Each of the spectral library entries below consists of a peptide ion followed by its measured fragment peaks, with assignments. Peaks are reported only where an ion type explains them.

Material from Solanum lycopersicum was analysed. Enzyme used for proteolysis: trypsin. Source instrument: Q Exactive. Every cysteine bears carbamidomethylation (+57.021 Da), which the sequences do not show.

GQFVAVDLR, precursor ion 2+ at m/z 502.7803
{288.203, 100%} [y2]
{186.087, 65%} [b2]
{573.336, 53%} [y5]
{819.474, 47%} [y7]
{120.081, 36%} [imm(F)]
{175.119, 33%} [y1]
{672.406, 29%} [y6]
{169.061, 26%} [b2-NH3]
{219.149, 13%} [internal FV-CO]
{158.092, 12%} [a2]
{333.157, 11%} [b3]
{271.176, 11%} [y2-NH3]
{403.230, 6%} [y3]
{247.144, 4%} [internal FV]
{171.113, 4%} [internal VA]
{143.118, 4%} [internal VA-CO]
{316.130, 4%} [b3-NH3]
{112.087, 3%} [imm(R-NH3)]
Probability: 99%

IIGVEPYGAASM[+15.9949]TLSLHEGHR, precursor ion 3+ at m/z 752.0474
{199.181, 100%} [a2]
{871.918, 73%} [y16^2]
{284.197, 53%} [b3]
{227.175, 45%} [b2]
{839.919, 42%} [y16-CH4SO^2]
{835.416, 39%} [y7]
{635.300, 30%} [y5]
{129.102, 29%} [internal GV-CO]
{741.859, 27%} [y14^2]
{369.200, 25%} [y3]
{157.097, 23%} [internal GV]
{355.271, 22%} [a4]
{233.128, 22%} [internal PY-CO]
{1049.547, 22%} [y9]
{1219.619, 21%} [y11-CH4SO]
{175.119, 20%} [y1]
{399.224, 19%} [internal IGVE]
{927.434, 18%} [y17-H2O^2]
{1283.616, 17%} [y11]
{318.145, 16%} [internal PYG]
{948.502, 16%} [y8]
{498.241, 16%} [y4]
{863.411, 14%} [y16-NH3^2]
{709.859, 14%} [y14-CH4SO^2]
{1014.490, 14%} [y19^2]
{286.140, 14%} [internal GVE]
{136.076, 14%} [imm(Y)]
{1354.652, 13%} [y12]
{389.183, 13%} [internal PYGA]
{1290.650, 13%} [y12-CH4SO]
{748.383, 12%} [y6]
{460.219, 12%} [internal PYGAA]
{823.390, 11%} [y15^2]
{1132.588, 11%} [y10-CH4SO]
{270.181, 10%} [internal IGV]
{936.434, 10%} [y17^2]
{642.309, 9%} [y11^2]
{1418.717, 9%} [y14-CH4SO]
{383.266, 9%} [b4]
{862.913, 9%} [y16-H2O^2]
{677.828, 9%} [y12^2]
{791.389, 9%} [y15-CH4SO^2]
{1196.583, 8%} [y10]
{1482.718, 8%} [y14]
{1419.702, 8%} [b14]
{261.124, 8%} [internal PY]
{713.347, 7%} [y13^2]
{982.486, 7%} [y19-CH4SO^2]
{904.441, 6%} [y17-CH4SO^2]
{171.113, 5%} [internal IG]
{1678.831, 4%} [y16-CH4SO]
Probability: 99%